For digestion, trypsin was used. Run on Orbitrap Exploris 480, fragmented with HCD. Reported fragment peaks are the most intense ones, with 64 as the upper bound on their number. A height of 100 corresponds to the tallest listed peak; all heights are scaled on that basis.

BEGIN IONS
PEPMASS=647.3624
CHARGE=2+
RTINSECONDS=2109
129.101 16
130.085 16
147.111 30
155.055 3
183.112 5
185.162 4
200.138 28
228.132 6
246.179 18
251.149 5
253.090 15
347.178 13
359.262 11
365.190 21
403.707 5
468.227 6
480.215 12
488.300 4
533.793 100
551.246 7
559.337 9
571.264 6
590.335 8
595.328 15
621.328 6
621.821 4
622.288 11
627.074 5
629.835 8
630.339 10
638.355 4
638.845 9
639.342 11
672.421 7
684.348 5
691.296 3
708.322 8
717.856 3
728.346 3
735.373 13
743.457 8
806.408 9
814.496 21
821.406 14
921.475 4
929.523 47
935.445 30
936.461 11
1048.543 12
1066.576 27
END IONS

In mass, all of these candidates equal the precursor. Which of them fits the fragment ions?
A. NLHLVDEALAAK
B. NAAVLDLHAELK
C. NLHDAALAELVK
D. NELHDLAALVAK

Answer: C

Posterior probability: 99%
Assigned peaks:
- 147.111: y1
- 246.179: y2
- 359.262: y3
- 488.300: y4
- 559.337: y5
- 672.421: y6
- 743.457: y7
- 814.496: y8
- 929.523: y9
- 1066.576: y10
- 533.793: y10++
- 590.335: y11++
- 228.132: b2
- 365.190: b3
- 480.215: b4
- 551.246: b5
- 622.288: b6
- 735.373: b7
- 806.408: b8
- 403.707: b8++
- 935.445: b9
- 468.227: b9++
- 1048.543: b10
- 129.101: y1-H2O
- 130.085: y1-NH3
- 347.178: b3-H2O
- 200.138: a2
- 638.355: precursor-H2O++
- 638.845: precursor-NH3++
- 251.149: LH internal
- 253.090: HD internal
- 639.342: precursor-NH3++ 13C